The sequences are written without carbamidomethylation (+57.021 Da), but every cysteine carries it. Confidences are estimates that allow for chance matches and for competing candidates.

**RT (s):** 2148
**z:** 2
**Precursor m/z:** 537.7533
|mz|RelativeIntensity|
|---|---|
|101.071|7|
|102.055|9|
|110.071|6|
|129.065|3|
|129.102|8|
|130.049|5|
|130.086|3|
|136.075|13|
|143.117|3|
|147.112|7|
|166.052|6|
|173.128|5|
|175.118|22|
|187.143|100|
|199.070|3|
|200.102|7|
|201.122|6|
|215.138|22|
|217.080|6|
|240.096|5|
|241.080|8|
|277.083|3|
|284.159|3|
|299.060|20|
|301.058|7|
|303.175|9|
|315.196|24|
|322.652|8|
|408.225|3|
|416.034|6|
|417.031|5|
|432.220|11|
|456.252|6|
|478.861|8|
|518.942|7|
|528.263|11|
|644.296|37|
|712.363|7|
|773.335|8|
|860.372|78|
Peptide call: TISEPDEQR 99%
Elemental formula: C43H71N13O19
Matched intensity: 67%
Bonds covered: 7 of 8
Protein match: Tight junction protein ZO-3 (TJP3, O95049)
Residues: 344-352
Protein's organism: Homo sapiens
Measured neutral mass: 1073.492 Da
Order taken from the database: T1-I2
Fragment annotation: 175.118 y1 | 303.175 y2 | 432.220 y3 | 644.296 y5 | 322.652 y5++ | 773.335 y6 | 860.372 y7 | 215.138 b2 | 528.263 b5 | 284.159 b3-H2O | 187.143 a2 | 173.128 internal IS-CO | 199.070 internal SE-H2O | 201.122 internal IS | 217.080 internal SE | 101.071 immonium Q | 102.055 immonium E

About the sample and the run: Sample from Homo sapiens. Digestion of the proteins employed trypsin. The peptide ions were fragmented by HCD.